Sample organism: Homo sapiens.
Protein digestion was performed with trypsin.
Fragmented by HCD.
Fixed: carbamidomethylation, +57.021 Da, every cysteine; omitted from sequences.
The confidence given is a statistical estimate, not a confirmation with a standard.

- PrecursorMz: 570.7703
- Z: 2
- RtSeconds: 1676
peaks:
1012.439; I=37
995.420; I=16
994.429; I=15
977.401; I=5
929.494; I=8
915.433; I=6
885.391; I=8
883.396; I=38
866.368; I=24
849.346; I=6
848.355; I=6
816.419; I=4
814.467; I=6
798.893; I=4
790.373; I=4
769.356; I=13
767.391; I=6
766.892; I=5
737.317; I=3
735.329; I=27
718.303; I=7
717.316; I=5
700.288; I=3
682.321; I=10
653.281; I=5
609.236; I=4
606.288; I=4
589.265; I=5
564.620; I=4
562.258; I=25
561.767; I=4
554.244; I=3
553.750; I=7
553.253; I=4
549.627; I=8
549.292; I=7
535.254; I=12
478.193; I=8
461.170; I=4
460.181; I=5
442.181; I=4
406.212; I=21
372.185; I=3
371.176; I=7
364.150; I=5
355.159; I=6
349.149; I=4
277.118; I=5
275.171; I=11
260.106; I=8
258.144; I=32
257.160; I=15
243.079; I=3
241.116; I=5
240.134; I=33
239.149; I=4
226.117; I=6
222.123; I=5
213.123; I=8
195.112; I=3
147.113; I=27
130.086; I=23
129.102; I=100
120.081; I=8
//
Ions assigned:
  147.11 y1
  275.17 y2
  406.21 y3
  535.25 y4
  682.32 y5
  769.36 y6
  883.40 y7
  1012.44 y8
  258.14 b2
  372.19 b3
  606.29 b5
  735.33 b6
  866.37 b7
  994.43 b8
  129.10 y1-18
  130.09 y1-17
  257.16 y2-18
  995.42 y8-17
  240.13 b2-18
  241.12 b2-17
  355.16 b3-17
  589.27 b5-17
  717.32 b6-18
  718.30 b6-17
  848.36 b7-18
  849.35 b7-17
  977.40 b8-17
  561.77 precursor-18(2+)
  562.26 precursor-17(2+)
  260.11 int(MQ)
  277.12 int(FE)
  349.15 int(NSF)
  364.15 int(SFE)
  478.19 int(ENSF)
  120.08 imm(F)
ID: KENSFEMQK 0.99
Elemental formula: C48H77N13O17S; Theoretical neutral mass: 1139.5281 Da; Error: -1.8 ppm; Share of listed intensity explained: 79%; Cleavages seen: 8 of 8; Protein's organism: Homo sapiens